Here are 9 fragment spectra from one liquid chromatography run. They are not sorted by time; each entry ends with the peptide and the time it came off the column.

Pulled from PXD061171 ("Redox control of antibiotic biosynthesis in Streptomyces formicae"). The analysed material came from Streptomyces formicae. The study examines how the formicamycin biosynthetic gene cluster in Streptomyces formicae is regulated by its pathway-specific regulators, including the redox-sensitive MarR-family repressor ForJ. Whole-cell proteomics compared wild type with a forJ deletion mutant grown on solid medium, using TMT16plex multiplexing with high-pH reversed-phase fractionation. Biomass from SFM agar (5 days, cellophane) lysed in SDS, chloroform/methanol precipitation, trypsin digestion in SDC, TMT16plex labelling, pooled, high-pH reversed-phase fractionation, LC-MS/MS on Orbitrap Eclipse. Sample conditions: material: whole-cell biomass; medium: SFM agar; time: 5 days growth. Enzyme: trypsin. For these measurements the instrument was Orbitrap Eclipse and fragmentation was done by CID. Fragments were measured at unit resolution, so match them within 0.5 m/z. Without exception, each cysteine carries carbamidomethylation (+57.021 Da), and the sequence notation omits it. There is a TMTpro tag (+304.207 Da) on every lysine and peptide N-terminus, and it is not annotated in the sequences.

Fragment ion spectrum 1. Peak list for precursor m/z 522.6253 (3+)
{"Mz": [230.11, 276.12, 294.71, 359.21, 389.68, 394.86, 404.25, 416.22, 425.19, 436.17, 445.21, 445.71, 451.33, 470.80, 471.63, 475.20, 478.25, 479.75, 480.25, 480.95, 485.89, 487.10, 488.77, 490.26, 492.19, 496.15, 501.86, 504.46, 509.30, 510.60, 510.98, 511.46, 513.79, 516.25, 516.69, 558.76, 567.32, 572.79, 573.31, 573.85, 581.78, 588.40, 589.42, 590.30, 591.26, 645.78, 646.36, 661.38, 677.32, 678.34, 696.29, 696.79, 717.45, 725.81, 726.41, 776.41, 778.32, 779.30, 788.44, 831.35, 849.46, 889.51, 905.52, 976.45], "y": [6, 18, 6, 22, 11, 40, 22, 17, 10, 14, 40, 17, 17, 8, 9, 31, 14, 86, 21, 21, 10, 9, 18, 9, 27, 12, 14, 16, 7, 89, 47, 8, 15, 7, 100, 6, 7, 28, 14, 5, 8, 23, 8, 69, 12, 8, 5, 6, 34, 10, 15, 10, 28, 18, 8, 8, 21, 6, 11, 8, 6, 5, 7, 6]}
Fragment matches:
276.12 → y_2 +TR
404.25 → y_3 +Q
590.30 → y_4 +W
677.32 → y_5 +S
778.32 → y_6 +T
389.68 → y_6++
849.46 → y_7 +A
425.19 → y_7++
475.20 → b_2 +AV
588.40 → b_3 +L
717.45 → b_4 +E
788.44 → b_5 +A
394.86 → b_5++
889.51 → b_6 +T
445.21 → b_6++
976.45 → b_7 +S
488.77 → b_7++
581.78 → b_8++ +W
645.78 → b_9++ +Q
696.29 → b_10++ +T
831.35 → y_7-H2O
416.22 → y_7-H2O++
479.75 → b_7-H2O++
572.79 → b_8-H2O++
516.69 → p-H2O+++
589.42 → b_3 isotope
591.26 → y_4 isotope
678.34 → y_5 isotope
779.30 → y_6 isotope
Leading candidate: AVLEATSWQTR
Confidence: 99%
Recorded at 69.1 min

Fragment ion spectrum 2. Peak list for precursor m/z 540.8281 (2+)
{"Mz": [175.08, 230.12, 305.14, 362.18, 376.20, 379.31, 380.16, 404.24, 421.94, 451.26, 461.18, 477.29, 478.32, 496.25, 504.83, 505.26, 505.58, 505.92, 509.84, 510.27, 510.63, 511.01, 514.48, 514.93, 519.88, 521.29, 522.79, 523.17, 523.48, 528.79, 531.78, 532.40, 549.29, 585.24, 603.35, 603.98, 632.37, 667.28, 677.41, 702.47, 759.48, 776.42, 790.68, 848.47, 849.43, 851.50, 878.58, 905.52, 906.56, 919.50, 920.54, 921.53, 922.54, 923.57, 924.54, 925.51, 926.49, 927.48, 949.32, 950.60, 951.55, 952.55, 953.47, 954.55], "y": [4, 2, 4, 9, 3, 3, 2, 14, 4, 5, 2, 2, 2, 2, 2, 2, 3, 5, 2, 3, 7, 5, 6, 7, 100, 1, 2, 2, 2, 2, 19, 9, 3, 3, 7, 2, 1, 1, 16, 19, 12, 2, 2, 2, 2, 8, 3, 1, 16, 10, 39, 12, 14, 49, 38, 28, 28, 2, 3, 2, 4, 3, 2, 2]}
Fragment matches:
175.08 → y_1 +R
379.31 → y_3 +GF
549.29 → y_5 +AV
677.41 → y_6 +Q
404.24 → b_1 +V
532.40 → b_2 +Q
603.35 → b_3 +A
702.47 → b_4 +V
759.48 → b_5 +G
906.56 → b_6 +F
305.14 → y_2-NH3
362.18 → y_3-NH3
461.18 → y_4-NH3
514.48 → b_2-H2O
878.58 → a_6
531.78 → p-H2O++
Leading candidate: VQAVGFR
Confidence: 99%
Recorded at 58.3 min

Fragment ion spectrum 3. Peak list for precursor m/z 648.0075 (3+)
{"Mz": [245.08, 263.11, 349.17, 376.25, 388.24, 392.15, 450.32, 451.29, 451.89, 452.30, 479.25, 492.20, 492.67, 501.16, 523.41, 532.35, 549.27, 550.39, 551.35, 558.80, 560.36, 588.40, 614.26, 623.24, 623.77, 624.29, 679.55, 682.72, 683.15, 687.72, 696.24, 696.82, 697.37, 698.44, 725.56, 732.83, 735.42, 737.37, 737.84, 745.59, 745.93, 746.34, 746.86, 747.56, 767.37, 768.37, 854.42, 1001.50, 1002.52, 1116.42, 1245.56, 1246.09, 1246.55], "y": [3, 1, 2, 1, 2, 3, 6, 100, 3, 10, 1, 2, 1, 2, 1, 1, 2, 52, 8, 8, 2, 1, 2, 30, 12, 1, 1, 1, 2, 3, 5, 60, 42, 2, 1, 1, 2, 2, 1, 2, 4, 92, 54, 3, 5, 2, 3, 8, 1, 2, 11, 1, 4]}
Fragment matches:
451.29 → y_1 +K
550.39 → y_2 +V
697.37 → y_3 +F
349.17 → y_3++
767.37 → b_4
854.42 → b_5 +S
1001.50 → b_6 +F
501.16 → b_6++
1116.42 → b_7 +D
558.80 → b_7++
1245.56 → b_8 +E
623.24 → b_8++
696.82 → b_9++ +F
746.34 → b_10++ +V
492.20 → b_6-H2O++
687.72 → b_9-H2O++
551.35 → y_2 isotope
698.44 → y_3 isotope
768.37 → b_4 isotope
1002.52 → b_6 isotope
Leading candidate: AFDESFDEFVK
Confidence: 99%
Recorded at 88.9 min

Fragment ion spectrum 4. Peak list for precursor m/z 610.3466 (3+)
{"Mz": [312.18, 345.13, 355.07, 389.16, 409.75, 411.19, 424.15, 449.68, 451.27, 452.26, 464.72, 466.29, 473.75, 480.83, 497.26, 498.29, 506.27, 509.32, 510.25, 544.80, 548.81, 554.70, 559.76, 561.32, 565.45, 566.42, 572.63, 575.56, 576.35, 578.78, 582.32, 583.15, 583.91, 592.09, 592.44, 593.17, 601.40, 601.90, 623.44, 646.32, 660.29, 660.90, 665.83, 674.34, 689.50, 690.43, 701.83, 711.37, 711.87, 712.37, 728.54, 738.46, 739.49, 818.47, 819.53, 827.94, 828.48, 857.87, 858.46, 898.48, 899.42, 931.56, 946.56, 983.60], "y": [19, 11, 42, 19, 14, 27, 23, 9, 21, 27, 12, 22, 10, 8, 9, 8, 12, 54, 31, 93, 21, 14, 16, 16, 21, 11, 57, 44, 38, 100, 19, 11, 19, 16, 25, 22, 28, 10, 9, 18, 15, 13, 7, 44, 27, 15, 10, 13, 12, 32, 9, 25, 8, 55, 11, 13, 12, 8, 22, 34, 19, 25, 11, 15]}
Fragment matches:
312.18 → y_2 +HR
411.19 → y_3 +V
623.44 → y_5 +LV
738.46 → y_6 +D
898.48 → y_7 +C
449.68 → y_7++
506.27 → y_8++ +L
689.50 → b_4
818.47 → b_5 +E
931.56 → b_6 +L
466.29 → b_6++
660.29 → b_9++ +CDL
827.94 → b_12++ +VVH
690.43 → b_4 isotope
739.49 → y_6 isotope
819.53 → b_5 isotope
899.42 → y_7 isotope
Leading candidate: ASLIELCDLVVHR
Confidence: 99%
Recorded at 91.2 min

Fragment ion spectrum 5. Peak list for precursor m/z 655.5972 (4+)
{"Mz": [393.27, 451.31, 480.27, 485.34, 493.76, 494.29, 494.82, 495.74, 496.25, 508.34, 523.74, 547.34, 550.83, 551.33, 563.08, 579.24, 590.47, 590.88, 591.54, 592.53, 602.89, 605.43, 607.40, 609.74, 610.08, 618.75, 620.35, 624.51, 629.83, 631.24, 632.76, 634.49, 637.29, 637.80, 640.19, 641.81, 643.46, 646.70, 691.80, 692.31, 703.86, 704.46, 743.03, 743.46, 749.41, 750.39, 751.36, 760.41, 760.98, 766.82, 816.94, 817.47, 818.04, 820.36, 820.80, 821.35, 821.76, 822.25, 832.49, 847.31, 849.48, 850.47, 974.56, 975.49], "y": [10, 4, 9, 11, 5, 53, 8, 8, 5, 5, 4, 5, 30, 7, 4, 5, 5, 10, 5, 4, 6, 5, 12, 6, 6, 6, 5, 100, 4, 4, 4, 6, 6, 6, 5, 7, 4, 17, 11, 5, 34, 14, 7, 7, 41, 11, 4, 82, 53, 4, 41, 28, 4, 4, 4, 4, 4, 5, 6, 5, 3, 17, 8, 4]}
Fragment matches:
393.27 → y_3 +AFR
508.34 → y_4 +D
637.29 → y_5 +E
703.86 → y_13++
760.41 → y_14++ +I
816.94 → y_15++ +I
590.88 → y_16+++ +H
691.80 → y_19+++ +SDT
547.34 → b_2 +LE
634.49 → b_3 +S
749.41 → b_4 +D
850.47 → b_5 +T
494.29 → b_6++ +H
550.83 → b_7++ +I
607.40 → b_8++ +I
Leading candidate: LESDTHIISTGSARPLEDAFR
Confidence: 99%
Recorded at 71.9 min

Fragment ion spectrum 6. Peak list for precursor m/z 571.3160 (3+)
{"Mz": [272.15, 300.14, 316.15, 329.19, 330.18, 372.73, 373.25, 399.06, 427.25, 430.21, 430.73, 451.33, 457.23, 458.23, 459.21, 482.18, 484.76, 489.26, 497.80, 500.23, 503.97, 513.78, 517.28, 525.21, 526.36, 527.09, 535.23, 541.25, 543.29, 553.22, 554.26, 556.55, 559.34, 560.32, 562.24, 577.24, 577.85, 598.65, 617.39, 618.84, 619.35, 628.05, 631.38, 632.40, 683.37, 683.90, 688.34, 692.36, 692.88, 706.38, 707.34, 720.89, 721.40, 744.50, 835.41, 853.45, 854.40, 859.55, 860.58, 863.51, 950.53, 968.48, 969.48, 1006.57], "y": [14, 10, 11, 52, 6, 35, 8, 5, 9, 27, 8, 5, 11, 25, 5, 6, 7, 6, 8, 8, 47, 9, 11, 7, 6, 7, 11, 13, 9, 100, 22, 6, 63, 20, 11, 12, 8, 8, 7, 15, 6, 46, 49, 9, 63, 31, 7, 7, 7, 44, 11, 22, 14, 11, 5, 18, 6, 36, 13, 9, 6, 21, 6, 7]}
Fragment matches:
272.15 → y_2 +PR
329.19 → y_3 +G
458.23 → y_4 +E
559.34 → y_5 +T
706.38 → y_6 +F
853.45 → y_7 +F
427.25 → y_7++
968.48 → y_8 +D
484.76 → y_8++
489.26 → b_2 +AL
631.38 → b_4 +AA
744.50 → b_5 +L
372.73 → b_5++
859.55 → b_6 +D
430.21 → b_6++
1006.57 → b_7 +F
503.97 → b_7++
628.05 → b_9++ +FT
692.36 → b_10++ +E
720.89 → b_11++ +G
688.34 → y_6-H2O
835.41 → y_7-H2O
618.84 → b_9-H2O++
683.37 → b_10-H2O++
541.25 → y_9++ or y_5-H2O
577.24 → b_8++ or y_10++
459.21 → y_4 isotope
632.40 → b_4 isotope
707.34 → y_6 isotope
854.40 → y_7 isotope
860.58 → b_6 isotope
969.48 → y_8 isotope
Leading candidate: ALAALDFFTEGPR
Confidence: 99%
Recorded at 103.4 min

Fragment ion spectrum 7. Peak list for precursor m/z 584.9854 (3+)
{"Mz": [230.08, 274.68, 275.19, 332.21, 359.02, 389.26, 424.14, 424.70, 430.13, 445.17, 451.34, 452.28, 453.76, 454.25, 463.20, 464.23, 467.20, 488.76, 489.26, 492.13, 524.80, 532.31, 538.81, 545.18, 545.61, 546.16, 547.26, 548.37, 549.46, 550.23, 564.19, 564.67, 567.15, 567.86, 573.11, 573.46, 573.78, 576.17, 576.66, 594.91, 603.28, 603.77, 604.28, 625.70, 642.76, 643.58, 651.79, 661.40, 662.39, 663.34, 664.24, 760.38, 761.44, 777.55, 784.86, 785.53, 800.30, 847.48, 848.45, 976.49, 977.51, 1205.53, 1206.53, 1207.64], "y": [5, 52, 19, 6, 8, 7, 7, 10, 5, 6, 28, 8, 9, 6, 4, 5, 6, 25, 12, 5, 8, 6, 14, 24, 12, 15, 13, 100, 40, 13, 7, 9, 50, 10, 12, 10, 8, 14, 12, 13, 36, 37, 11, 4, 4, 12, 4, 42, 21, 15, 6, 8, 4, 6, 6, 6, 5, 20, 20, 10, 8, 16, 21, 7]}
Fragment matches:
451.34 → y_1 +K
548.37 → y_2 +P
274.68 → y_2++
332.21 → y_3++ +D
777.55 → y_4 +N
389.26 → y_4++
453.76 → y_5++ +E
532.31 → b_2 +NL
661.40 → b_3 +E
847.48 → b_4 +W
424.70 → b_4++
976.49 → b_5 +E
488.76 → b_5++
1205.53 → b_7 +ND
603.77 → b_7++
651.79 → b_8++ +P
760.38 → y_4-NH3
642.76 → b_8-H2O++
452.28 → y_1 isotope
549.46 → y_2 isotope
662.39 → b_3 isotope
761.44 → y_4-NH3 isotope
Leading candidate: NLEWENDPK
Confidence: 99%
Recorded at 64.5 min

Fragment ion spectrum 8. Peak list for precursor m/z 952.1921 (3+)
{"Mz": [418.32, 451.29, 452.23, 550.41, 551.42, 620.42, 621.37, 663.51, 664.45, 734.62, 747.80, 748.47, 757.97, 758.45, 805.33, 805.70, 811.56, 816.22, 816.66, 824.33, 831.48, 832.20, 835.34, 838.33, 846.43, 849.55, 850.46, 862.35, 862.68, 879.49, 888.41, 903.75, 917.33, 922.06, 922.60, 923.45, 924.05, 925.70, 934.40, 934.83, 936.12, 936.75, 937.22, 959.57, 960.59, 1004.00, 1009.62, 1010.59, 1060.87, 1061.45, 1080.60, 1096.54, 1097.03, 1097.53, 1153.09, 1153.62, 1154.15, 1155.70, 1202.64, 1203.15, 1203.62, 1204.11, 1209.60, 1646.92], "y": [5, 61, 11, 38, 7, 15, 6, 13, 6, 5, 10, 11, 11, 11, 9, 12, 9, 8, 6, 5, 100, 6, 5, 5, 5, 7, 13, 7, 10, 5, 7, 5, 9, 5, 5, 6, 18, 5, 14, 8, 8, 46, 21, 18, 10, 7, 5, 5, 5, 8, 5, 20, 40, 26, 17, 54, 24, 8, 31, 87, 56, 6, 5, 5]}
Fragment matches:
451.29 → y_1 +K
550.41 → y_2 +V
663.51 → y_3 +L
734.62 → y_4 +A
849.55 → y_5 +D
1009.62 → y_6 +C
1080.60 → y_7 +A
1209.60 → y_8 +E
850.46 → y_12++
418.32 → b_1 +L
620.42 → b_3 +AM
846.43 → b_5 +PE
959.57 → b_6 +L
1155.70 → b_8 +PV
923.45 → b_14++
1004.00 → b_15++ +C
1097.03 → b_17++ +DA
1153.09 → b_18++ +L
1202.64 → b_19++ +V
757.97 → b_11-H2O++
452.23 → y_1 isotope
551.42 → y_2 isotope
621.37 → b_3 isotope
664.45 → y_3 isotope
960.59 → b_6 isotope
Leading candidate: LAMPELPVETFIEACDALVK
Confidence: 99%
Recorded at 112.0 min

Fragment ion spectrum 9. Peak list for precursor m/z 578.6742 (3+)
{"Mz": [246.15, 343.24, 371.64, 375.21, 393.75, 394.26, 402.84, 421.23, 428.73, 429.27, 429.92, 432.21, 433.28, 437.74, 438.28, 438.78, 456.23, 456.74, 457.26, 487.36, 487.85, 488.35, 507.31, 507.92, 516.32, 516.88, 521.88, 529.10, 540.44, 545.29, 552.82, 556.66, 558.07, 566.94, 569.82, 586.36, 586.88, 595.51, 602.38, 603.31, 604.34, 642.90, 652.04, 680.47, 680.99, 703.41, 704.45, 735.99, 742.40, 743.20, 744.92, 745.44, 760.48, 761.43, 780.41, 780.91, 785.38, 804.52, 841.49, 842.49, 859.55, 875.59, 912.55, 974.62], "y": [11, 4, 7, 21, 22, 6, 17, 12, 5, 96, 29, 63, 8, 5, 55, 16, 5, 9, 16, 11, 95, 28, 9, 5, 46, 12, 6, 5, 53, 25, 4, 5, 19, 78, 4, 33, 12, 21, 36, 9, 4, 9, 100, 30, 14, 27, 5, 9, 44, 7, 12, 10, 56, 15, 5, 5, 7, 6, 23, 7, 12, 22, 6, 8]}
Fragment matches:
246.15 → y_2 +AR
375.21 → y_3 +E
432.21 → y_4 +G
545.29 → y_5 +L
602.38 → y_6 +G
760.48 → y_8 +GT
859.55 → y_9 +V
804.52 → b_5
875.59 → b_6 +A
974.62 → b_7 +V
487.85 → b_7++
566.94 → b_9++ +GT
595.51 → b_10++ +G
652.04 → b_11++ +L
680.47 → b_12++ +G
744.92 → b_13++ +E
780.41 → b_14++ +A
841.49 → y_9-H2O
421.23 → y_9-H2O++
912.55 → y_10-H2O
456.74 → y_10-H2O++
558.07 → b_9-H2O++
642.90 → b_11-H2O++
735.99 → b_13-H2O++
507.31 → b_8-H2O++ or y_11-H2O++
516.32 → y_11++ or b_8++
586.36 → b_10-H2O++ or b_3-H2O
703.41 → y_7 or b_4
433.28 → y_4 isotope
603.31 → y_6 isotope
761.43 → y_8 isotope
Leading candidate: VLSVTAVGTGLGEAR
Confidence: 99%
Recorded at 78.9 min